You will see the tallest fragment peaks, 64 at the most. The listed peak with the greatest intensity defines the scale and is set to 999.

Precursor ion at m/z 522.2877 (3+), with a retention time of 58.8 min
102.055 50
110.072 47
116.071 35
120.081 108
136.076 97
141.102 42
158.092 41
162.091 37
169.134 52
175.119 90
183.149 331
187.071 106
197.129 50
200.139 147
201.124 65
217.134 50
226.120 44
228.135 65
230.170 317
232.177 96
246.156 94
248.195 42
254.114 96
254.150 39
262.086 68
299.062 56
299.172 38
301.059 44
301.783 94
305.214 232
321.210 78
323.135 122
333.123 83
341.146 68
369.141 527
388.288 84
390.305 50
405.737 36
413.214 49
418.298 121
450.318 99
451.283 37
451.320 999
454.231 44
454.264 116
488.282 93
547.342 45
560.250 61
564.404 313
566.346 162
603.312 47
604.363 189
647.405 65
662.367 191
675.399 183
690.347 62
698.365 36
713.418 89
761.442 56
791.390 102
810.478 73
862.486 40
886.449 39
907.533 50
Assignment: (+304.21)-LEGAVTSDIEAR [0.99]
Chemical formula: C60[13C]7H114N16[15N]2O24; Calculated monoisotopic mass: 1563.8429 Da; Error: -1.0 ppm; Matched intensity: 21%; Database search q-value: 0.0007; Neutral mass: 1563.841 Da; Residues whose order the peaks leave open: I9-E10
Fragment annotation:
- 175.119: y1
- 246.156: y2
- 488.282: y4
- 603.312: y5
- 690.347: y6
- 791.390: y7
- 418.298: b1
- 547.342: b2
- 604.363: b3
- 675.399: b4
- 158.092: y1-NH3
- 390.305: a1
- 647.405: a4
- 102.055: E immonium
- 305.214: whole tag

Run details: The sample was taken from Arabidopsis thaliana. Enzymatic digestion was performed using trypsin. The instrument was Q Exactive HF, and the fragmentation method was HCD.